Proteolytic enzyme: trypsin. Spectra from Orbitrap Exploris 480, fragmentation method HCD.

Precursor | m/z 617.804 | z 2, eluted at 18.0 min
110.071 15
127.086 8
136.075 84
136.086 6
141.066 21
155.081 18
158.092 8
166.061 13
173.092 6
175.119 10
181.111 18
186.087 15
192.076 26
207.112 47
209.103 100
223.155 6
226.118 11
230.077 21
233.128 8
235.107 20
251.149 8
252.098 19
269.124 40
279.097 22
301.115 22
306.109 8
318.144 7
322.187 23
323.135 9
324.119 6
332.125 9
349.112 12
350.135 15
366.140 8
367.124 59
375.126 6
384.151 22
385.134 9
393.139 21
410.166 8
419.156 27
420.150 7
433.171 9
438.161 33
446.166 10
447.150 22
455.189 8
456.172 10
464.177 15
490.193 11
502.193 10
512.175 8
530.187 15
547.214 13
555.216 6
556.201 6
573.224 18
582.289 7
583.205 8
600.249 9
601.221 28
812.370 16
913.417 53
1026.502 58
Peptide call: AHLTSQYMQR, probability 99%
Elemental formula: C52H83N17O16S
Share of listed intensity explained: 31%
Backbone bonds with an ion: 5 of 9
Neutral mass: 1233.593 Da
Annotated peaks: 110.071 [imm(H)] | 136.075 [imm(Y)] | 158.092 [y1-NH3] | 175.119 [y1] | 209.103 [b2] | 322.187 [b3] | 582.289 [y9^2] | 812.370 [y6] | 913.417 [y7] | 1026.502 [y8]